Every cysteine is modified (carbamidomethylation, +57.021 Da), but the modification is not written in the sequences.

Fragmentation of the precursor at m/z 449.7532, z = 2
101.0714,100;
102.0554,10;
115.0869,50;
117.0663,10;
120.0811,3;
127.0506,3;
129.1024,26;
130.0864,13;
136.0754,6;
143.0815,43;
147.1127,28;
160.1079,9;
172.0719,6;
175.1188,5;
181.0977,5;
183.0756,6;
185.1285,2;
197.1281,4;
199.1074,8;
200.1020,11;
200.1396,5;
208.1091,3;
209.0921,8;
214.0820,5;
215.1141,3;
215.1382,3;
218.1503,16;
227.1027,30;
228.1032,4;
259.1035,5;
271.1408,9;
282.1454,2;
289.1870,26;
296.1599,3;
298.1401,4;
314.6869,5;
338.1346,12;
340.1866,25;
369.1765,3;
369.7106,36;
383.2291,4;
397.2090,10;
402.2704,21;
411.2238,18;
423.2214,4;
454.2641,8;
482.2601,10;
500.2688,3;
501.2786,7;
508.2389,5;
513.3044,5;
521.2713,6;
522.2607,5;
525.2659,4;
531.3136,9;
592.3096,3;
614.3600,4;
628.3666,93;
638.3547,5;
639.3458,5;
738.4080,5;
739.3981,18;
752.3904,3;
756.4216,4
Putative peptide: AAQPELAAK
P(correct): 99%
Alternative assignments: none
Mods: none | Molecular formula: C39H67N11O13 | Mass error: -0.1 ppm | Share of listed intensity explained: 78% | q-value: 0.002 | Source protein: Uncharacterized protein (D9Q98_000265, A0A9D4TXW2) | Order taken from the database: none
Matched peaks: 147.1127: y1, 218.1503: y2, 289.1870: y3, 402.2704: y4, 531.3136: y5, 628.3666: y6, 314.6869: y6++, 756.4216: y7, 143.0815: b2, 271.1408: b3, 752.3904: b8, 129.1024: y1-H2O, 130.0864: y1-NH3, 200.1396: y2-H2O, 513.3044: y5-H2O, 738.4080: y7-H2O, 739.3981: y7-NH3, 369.7106: y7-H2O++, 592.3096: b6-H2O, 115.0869: a2, 185.1285: internal-LA, 199.1074: internal-PE-CO, 200.1020: internal-AQ, 209.0921: internal-PE-H2O, 227.1027: internal-PE, 340.1866: internal-PEL, 411.2238: internal-PELA, 482.2601: internal-PELAA, 101.0714: imm. Q, 102.0554: imm. E

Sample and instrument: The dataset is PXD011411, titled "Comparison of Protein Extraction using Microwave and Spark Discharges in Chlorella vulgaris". The analysed material came from Chlorella vulgaris. Recorded for this sample: material: whole cells; treatment: spark discharge; extract: pellet; time: directly processed. Digestion enzyme: trypsin. Spectra were recorded on Q Exactive using HCD fragmentation.